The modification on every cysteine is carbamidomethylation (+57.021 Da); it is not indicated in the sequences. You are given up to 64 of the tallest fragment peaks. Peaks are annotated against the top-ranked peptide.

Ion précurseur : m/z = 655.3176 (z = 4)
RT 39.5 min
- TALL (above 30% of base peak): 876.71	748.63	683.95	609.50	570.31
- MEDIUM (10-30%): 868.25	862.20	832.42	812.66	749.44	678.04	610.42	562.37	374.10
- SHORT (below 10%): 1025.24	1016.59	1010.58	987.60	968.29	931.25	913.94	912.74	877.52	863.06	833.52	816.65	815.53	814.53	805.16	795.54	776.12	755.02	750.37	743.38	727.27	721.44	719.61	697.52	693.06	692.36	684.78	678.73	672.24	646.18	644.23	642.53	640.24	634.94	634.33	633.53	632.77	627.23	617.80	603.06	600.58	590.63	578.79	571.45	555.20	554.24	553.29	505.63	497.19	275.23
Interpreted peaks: 275.23 b2, 374.10 b3, 562.37 b11++, 570.31 b5, 571.45 b5 isotope, 609.50 y5, 610.42 y5 isotope, 678.04 y18-H2O+++ or y18-NH3+++, 683.95 y18+++, 748.63 y12++, 805.16 y13++, 862.20 y14++, 1010.58 b10, 1025.24 y18++
Match: CNVPVPGATNIYDPHTSWPHVEK [90%]
Modified residues: only the fixed ones
Molecular formula: C117H172N32O35S
Theoretical neutral mass: 2617.2384 Da
Precursor error: +1.1 ppm
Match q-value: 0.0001
From protein: LysM domain-containing protein (Tb05.45E22.300, Q57Z45)
Position in protein: 341-363
Protein's organism: Trypanosoma brucei

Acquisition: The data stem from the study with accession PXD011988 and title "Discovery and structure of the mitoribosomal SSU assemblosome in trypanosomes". The sample material stems from Trypanosoma brucei brucei TREU927. Experimental condition: strain: TREU927; material: affinity-purified mitoribosomal small subunit assembly intermediate. The digestion used trypsin. Instrument of acquisition: LTQ Orbitrap Elite. Fragment m/z values are accurate only to about 0.5.